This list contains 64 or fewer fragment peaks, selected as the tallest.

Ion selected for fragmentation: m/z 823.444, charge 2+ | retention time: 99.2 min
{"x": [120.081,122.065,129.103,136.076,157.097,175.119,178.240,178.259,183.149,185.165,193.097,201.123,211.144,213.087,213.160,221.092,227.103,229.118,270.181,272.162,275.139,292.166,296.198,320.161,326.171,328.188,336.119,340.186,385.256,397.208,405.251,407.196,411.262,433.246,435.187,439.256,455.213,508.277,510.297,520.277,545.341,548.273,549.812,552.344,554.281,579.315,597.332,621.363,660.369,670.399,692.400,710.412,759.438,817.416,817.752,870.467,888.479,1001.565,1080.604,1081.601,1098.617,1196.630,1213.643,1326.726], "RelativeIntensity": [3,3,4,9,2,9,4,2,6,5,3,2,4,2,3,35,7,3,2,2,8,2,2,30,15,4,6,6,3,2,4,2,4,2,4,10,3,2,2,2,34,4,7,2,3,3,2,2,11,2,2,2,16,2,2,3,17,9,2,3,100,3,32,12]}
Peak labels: y10 (1098.617) | b2 (221.092) | y5 (545.341) | y11 (1213.643) | b3 (320.161) | y8 (888.479) | y7 (759.438) | internal IDP (326.171) | y12 (1326.726) | y6 (660.369) | internal IDPL (439.256) | y1 (175.119) | imm Y (136.076) | y9 (1001.565) | y10 2+ (549.812) | internal PL-CO (183.149) | internal PLE (340.186) | internal VI-CO (185.165) | internal PL (211.144) | a4 (405.251) | internal GV-CO (129.103) | b5 (548.273) | internal VID (328.188) | internal ID (229.118) | internal VI (213.160) | internal PLEVD (554.281) | internal DPLE (455.213) | y10-H2O isotope (1081.601) | a2 (193.097) | y8-H2O (870.467) | internal SL (201.123) | y10-H2O (1080.604) | internal GVI (270.181) | internal GV (157.097) | b4 (433.246) | internal DP (213.087) | a3 (292.166) | a5 (520.277)
ID: YGVIDPLEVDGSLIR - high
PTMs: none | Monoisotopic mass: 1644.8723 Da | Explained intensity: 84% | Bonds covered: 10 of 14 | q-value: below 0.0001 | Residues whose order the peaks leave open: Y1-G2, G11-I14

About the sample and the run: Organism of origin: Moorella thermoacetica ATCC 39073. Sample conditions: strain: ATCC 39073. Digestion enzyme: trypsin. Instrument: Orbitrap Fusion Lumos; fragmentation: HCD.